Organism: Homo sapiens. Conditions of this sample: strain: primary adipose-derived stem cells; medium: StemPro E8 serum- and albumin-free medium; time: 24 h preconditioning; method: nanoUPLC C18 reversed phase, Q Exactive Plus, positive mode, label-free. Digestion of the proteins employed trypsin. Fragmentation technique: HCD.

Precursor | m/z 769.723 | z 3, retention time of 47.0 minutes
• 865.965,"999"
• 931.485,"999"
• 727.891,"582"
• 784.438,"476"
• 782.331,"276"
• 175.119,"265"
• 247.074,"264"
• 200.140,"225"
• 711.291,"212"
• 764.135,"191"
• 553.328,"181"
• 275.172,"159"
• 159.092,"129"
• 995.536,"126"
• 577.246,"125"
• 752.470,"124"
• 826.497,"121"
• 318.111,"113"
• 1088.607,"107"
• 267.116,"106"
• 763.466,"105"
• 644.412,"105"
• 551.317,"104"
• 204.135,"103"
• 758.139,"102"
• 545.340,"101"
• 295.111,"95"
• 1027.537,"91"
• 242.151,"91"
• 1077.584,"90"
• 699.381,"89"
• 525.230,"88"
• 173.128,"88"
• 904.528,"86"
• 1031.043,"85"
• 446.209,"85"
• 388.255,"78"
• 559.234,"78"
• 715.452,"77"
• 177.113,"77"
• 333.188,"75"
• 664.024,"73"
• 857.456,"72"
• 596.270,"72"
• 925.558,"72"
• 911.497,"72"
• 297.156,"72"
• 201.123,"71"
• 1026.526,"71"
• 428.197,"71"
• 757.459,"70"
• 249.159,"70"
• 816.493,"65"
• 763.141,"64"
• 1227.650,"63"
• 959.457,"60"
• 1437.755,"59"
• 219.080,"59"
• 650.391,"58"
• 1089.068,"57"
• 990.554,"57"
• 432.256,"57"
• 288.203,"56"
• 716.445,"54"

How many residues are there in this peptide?
The peptide has 19 residues.

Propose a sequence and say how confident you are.
MDAKMYLGYEYVTAIRNLR (99%)

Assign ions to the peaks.
173.13 -> VT-CO internal; 175.12 -> y1; 200.14 -> AK internal; 201.12 -> VT internal; 219.08 -> a2; 247.07 -> b2; 267.12 -> MY-CO internal; 288.20 -> y2; 295.11 -> MY internal; 318.11 -> b3; 428.20 -> b4-H2O; 446.21 -> b4; 553.33 -> y9 2+; 559.23 -> b5-H2O; 577.25 -> b5; 664.02 -> y16 3+; 699.38 -> y11 2+; 727.89 -> y12 2+; 784.44 -> y13 2+; 826.50 -> y7-NH3; 857.46 -> y14-NH3 2+; 865.97 -> y14 2+; 925.56 -> y8-NH3; 931.49 -> y15 2+; 995.54 -> y16 2+; 1031.04 -> y17 2+; 1437.76 -> y12-NH3